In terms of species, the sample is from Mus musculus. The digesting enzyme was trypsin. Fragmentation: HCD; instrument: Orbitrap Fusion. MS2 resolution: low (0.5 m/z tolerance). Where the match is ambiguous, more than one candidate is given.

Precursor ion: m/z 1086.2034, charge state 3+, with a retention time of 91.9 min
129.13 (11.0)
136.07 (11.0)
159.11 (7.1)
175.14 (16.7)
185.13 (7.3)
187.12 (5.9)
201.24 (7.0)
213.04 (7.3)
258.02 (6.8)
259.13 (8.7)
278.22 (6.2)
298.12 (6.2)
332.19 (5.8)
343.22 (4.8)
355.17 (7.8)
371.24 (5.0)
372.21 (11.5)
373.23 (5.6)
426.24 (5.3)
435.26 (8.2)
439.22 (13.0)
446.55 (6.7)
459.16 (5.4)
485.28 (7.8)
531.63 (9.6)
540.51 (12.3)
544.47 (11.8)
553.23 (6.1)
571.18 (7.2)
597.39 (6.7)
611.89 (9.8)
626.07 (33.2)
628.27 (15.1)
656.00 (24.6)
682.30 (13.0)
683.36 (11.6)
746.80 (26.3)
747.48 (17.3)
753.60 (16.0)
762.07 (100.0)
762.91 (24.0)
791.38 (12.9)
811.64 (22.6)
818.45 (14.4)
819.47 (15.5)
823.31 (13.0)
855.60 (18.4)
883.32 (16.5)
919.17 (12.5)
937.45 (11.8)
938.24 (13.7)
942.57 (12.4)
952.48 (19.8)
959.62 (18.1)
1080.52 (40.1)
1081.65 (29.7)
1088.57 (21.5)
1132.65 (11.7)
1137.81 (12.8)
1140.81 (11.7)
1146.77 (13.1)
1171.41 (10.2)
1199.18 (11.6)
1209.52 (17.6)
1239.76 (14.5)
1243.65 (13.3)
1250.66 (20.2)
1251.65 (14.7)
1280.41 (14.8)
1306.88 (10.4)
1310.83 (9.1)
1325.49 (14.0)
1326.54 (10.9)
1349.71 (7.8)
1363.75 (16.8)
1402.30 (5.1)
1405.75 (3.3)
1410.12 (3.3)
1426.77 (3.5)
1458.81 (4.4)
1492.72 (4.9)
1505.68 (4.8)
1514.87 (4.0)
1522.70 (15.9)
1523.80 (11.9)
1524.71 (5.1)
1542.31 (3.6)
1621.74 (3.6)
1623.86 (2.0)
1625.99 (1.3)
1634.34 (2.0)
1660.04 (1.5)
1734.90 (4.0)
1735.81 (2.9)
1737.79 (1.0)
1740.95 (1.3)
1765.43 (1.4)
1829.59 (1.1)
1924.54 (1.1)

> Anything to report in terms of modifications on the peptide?
No modification to report.

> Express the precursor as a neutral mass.
3255.588 Da, which is the difference m/z − 1.00728 multiplied by 3.

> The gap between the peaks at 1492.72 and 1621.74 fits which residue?
A residue mass of 129.04, that of glutamate (E), matches the observed gap of 129.02.

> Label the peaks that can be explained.
136.07 immonium Y; 175.14 y1; 435.26 y3; 544.47 b9++; 626.07 b10++; 656.00 y11++; 682.30 b11++; 746.80 b12++; 762.07 y13++; 791.38 y6-NH3; 811.64 b13++; 818.45 y14++; 883.32 y15++; 937.45 y23+++; 952.48 y8; 959.62 b8; 1080.52 y9; 1081.65 y9 13C; 1209.52 y10; 1250.66 b10; 1251.65 b10 13C; 1363.75 b11; 1405.75 y23++; 1492.72 b12; 1505.68 y13-NH3; 1522.70 y13; 1523.80 y13 13C; 1621.74 b13; 1734.90 b14; 1735.81 b14 13C

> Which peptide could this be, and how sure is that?
GLFEQRVEQYLEELPDTEQSGMNKFLR
Probability correct: 99%

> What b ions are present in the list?
b8, b9, b10, b11, b12, b13 and b14.